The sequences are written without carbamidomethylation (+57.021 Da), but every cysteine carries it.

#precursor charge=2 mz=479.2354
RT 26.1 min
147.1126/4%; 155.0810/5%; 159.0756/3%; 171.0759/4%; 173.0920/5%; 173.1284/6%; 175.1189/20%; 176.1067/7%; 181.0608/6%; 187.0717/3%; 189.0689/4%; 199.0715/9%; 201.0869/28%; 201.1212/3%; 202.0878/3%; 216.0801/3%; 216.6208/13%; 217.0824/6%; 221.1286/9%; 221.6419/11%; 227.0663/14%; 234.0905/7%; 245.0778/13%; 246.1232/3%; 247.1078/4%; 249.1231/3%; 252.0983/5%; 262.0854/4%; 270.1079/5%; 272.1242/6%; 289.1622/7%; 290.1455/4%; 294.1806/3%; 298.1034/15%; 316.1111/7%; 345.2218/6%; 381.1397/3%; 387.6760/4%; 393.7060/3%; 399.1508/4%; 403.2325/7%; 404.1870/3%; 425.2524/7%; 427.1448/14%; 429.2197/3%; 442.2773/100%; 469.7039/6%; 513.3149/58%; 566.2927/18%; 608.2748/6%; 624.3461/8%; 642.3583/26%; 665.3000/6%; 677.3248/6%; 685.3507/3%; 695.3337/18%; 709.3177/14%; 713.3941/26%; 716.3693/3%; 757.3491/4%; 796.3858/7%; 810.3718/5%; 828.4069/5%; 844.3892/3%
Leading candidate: EDAEAPGLR (confidence 99%)
Mass error: -0.1 ppm
Share of listed intensity explained: 61%
From protein: Hepatoma-derived growth factor (HDGF, Q9XSK7)
Protein positions: 226-234
Taxon: Bos taurus
Stretches of unproven order: E1-D2, G7-L8
Marked peaks:
ion	m/z
y1	175.1189
y3	345.2218
y4	442.2773
y4++	221.6419
y5	513.3149
y6	642.3583
y7	713.3941
b2	245.0778
b3	316.1111
y4-NH3	425.2524
y6-H2O	624.3461
b2-H2O	227.0663
b3-H2O	298.1034
b4-H2O	427.1448
a2	217.0824
int PG	155.0810
int DA-CO	159.0756
int AE-CO	173.0920
int DA	187.0717
int AE	201.0869
int AEA	272.1242
int AE 13C	202.0878
Apparently also in the isolation window: CTEYLDR, charge 2, m/z 478.71; its peaks: b2 262.0854, y2 290.1455, y3 403.2325, y4 566.2927, y5 695.3337, y6 796.3858

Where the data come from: Biological source: Bos taurus. Peptides were produced with trypsin as the protease. Tandem mass spectra were obtained on Q Exactive HF by means of HCD fragmentation.